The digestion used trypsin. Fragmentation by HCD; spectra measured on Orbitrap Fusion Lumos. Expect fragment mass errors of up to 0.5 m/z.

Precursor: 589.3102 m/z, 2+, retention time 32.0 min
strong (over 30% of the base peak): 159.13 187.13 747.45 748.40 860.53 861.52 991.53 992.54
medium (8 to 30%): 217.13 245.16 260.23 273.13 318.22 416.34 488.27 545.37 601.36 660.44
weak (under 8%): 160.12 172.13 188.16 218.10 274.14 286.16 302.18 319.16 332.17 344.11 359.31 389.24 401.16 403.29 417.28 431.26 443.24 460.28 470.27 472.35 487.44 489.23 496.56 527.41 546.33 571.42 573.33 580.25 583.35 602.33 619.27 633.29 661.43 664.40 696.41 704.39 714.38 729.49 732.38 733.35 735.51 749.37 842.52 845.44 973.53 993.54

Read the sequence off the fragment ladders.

A precursor at m/z 589.3102 with charge 2+ means a neutral mass of 1176.606 Da.

y series, C-terminal end first, starting from the mass of water plus a proton (19.018):
y2 260.23: +241.21 = maybe K/Q + L/I; order not shown
y3 359.31: +99.08 = V
y4 416.34: +57.03 = G
y5 545.37: +129.03 = E
y6 660.44: +115.07 = D
y7 747.45: +87.01 = S
y8 860.53: +113.08 = L/I
y9 991.53: +131.00 = M
Last y ion to MH+: 186.08 = maybe W, or A + D, or E + G, or S + V; order not shown

b ions: N-terminus first, starting mass one proton (1.007):
b(n) 187.13: +186.12 = maybe W, or A + D, or E + G, or S + V; order not shown
b(n) 318.22: +131.09 = M
b(n) 431.26: +113.04 = L/I
b(n) 633.29: +202.03 = maybe A + M, or C + V, or D + S, or T + T; order not shown

From these steps alone: [gap 186.12]MLSDEGV[gap 241.21]. Read L as L or I.

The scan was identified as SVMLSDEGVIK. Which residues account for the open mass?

The gap of 186.12 is SV, calculated 186.100.
The gap of 241.21 is IK, calculated 241.179.
The whole peptide comes to 1176.606 Da, against 1176.606 measured.

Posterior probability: 99%
Peak assignments: y7 at 747.45 | y9 at 991.53 | a2 at 159.13 | y8 at 860.53 | y9 M+1 at 992.54 | b2 at 187.13 | y7 M+1 at 748.40 | y8 M+1 at 861.52 | b3 at 318.22 | y5 at 545.37 | y6 at 660.44 | y5²⁺ at 273.13 | y4 at 416.34 | y2 at 260.23 | y5 M+1 at 546.33 | y6 M+1 at 661.43 | y8-H2O at 842.52 | b4 at 431.26 | b6 at 633.29 | y3 at 359.31 | a4 at 403.29 | y7-H2O at 729.49 | y5-H2O at 527.41 | y9-H2O at 973.53 | y4 M+1 at 417.28